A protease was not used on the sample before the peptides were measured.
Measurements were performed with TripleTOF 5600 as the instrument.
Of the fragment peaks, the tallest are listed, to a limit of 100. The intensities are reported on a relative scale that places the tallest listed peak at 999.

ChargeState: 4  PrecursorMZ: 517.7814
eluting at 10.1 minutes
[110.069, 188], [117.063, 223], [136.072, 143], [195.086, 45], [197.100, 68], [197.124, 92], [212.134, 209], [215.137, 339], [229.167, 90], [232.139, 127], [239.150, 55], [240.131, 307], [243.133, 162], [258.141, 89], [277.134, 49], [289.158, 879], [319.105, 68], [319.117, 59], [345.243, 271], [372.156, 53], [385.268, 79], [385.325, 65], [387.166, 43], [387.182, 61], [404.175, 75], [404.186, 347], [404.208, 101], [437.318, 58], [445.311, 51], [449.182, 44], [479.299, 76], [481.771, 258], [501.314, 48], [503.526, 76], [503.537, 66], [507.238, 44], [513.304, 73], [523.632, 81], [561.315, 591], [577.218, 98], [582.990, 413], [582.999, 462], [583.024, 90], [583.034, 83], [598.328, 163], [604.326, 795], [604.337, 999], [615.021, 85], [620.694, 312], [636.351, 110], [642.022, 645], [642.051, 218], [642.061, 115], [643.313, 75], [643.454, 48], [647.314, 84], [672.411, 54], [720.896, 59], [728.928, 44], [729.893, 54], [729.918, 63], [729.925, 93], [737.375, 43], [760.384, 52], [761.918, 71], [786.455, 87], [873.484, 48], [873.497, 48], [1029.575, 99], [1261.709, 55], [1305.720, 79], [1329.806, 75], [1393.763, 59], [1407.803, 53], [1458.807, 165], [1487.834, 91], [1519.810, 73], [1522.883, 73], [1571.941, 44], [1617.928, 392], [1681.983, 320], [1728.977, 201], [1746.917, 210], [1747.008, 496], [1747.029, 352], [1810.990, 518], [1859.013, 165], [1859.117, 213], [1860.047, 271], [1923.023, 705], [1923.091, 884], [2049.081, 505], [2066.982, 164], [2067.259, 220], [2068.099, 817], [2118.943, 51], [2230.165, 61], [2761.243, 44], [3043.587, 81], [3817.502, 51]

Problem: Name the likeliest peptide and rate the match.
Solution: GSLELM(ox)VHRRLLKDDGRG 0.99

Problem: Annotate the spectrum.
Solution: 110.069 imm H, 117.063 a2, 232.139 y2, 240.131 b3-H2O, 258.141 b3, 289.158 y3, 387.166 y4-NH3, 387.182 b4, 404.186 y4, 481.771 y16 4+, 503.526 y17 4+, 523.632 y13 3+, 561.315 y14 3+, 598.328 b10 2+, 604.326 y15 3+, 642.022 y16 3+, 647.314 b6, 760.384 y7, 873.484 y8, 1029.575 y9, 1305.720 y11-NH3, 1617.928 y14-CH4SO, 1681.983 y14, 1810.990 y15, 1860.047 y16-CH4SO, 2068.099 precursor